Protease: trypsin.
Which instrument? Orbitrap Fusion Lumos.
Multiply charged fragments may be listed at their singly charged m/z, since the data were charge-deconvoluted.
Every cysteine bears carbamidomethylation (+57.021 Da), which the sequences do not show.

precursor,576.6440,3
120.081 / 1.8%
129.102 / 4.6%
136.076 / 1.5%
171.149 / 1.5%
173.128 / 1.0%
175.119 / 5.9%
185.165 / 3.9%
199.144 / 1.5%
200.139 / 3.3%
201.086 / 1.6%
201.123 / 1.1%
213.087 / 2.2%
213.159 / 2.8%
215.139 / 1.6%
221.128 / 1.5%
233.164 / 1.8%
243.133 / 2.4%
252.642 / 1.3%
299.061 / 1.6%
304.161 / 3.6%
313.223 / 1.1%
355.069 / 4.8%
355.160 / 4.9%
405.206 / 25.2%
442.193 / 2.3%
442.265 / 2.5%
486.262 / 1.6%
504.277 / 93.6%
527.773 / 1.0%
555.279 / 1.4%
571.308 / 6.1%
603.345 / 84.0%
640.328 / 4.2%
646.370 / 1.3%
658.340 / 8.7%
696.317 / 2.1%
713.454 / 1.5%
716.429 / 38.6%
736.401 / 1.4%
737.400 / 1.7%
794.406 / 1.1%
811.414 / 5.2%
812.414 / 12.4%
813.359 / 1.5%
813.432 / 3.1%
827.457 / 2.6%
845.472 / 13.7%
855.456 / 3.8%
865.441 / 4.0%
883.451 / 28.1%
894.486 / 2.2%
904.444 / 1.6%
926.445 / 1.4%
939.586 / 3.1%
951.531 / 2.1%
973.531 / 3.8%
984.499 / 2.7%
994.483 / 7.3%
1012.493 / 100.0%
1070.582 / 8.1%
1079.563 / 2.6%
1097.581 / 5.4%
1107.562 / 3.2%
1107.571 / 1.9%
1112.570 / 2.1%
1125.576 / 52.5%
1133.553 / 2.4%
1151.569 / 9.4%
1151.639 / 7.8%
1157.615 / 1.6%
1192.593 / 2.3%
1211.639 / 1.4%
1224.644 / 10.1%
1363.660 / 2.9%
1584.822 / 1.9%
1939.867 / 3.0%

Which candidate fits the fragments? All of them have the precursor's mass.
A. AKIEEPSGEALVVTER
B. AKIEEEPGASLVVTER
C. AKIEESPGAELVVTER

The answer is C. b and y ions that find a matching peak: 17 for A, 15 for B and 21 for C.

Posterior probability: 0.95
Assignments:
y(1) 175.119
y(2) 304.161
y(3) 405.206
y(4) 504.277
y(4)^2 252.642
y(5) 603.345
y(6) 716.429
y(7) 845.472
y(9) 973.531
y(10) 1070.582
y(11) 1157.615
b(2) 200.139
b(3) 313.223
b(4) 442.265
b(5) 571.308
b(6) 658.340
b(8) 812.414
b(9) 883.451
b(10) 1012.493
b(11) 1125.576
b(12) 1224.644
y(4)-H2O 486.262
y(7)-H2O 827.457
b(6)-H2O 640.328
b(8)-H2O 794.406
b(9)-H2O 865.441
b(10)-H2O 994.483
b(11)-H2O 1107.571
a(9) 855.456
a(10) 984.499
a(11) 1097.581
int VV-CO 171.149
int VT-CO 173.128
int LV-CO 185.165
int VV 199.144
int AE 201.086
int VT 201.123
int LV 213.159
int IE-CO 215.139
int IE 243.133
int PGAE 355.160